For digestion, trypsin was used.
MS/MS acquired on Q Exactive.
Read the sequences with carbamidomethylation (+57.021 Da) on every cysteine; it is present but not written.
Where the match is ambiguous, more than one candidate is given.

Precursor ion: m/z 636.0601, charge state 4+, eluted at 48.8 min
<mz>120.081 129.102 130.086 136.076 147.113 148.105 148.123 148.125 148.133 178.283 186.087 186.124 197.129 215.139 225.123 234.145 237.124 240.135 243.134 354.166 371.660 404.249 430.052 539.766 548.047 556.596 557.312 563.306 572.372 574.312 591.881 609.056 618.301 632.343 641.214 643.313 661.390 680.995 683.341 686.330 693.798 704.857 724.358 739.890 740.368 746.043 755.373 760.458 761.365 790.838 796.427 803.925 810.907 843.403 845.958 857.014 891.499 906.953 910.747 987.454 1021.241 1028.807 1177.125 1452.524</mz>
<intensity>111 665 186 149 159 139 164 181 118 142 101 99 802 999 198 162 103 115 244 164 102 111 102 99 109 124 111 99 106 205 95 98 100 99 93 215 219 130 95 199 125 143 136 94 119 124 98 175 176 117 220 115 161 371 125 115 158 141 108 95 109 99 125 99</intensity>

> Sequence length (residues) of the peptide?
22 amino acid residues.

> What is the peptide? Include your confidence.
EIELEDKFENM[Oxidation]GAQMVKEVASK, probability 0.99

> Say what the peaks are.
147.113 y1
234.145 y2
404.249 y4
661.390 y6
760.458 y7
891.499 y8
574.312 y11²⁺
704.857 y13²⁺
906.953 y16²⁺
643.313 y17³⁺
686.330 y18³⁺
243.134 b2
129.102 y1-H2O
130.086 y1-NH3
225.123 b2-H2O
354.166 b3-H2O
215.139 a2
120.081 Imm-F